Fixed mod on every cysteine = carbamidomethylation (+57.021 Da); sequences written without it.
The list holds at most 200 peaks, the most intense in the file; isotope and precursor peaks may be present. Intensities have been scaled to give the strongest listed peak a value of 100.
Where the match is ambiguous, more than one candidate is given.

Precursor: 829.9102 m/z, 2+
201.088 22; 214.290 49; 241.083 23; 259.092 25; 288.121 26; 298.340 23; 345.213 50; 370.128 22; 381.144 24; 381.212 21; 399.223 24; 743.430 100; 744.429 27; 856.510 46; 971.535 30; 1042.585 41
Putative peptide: SAEEEAADLPTK[Lactyl]PTK 0.35; else something unlisted 0.65
Neutral mass: 1657.806 Da
Matched peaks:
201.09 internal-AE
241.08 internal-EE-H2O
259.09 internal-EE
288.12 b3
345.21 y3
381.21 internal-PTK[Lactyl]-H2O
399.22 internal-PTK[Lactyl]
743.43 y6
744.43 y6 isotope
856.51 y7
971.54 y8
1042.59 y9

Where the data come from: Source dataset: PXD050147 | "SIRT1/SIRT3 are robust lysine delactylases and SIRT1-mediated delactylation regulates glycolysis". The sample derives from Homo sapiens. Recorded for this sample: strain: HepG2; material: cells; health: hepatoblastoma; genotype: SIRT1 knockout; extract: lysine lactylation peptide enrichment (pan anti-Kla). Enzyme used for proteolysis: trypsin. Run on Q Exactive HF, fragmented with HCD.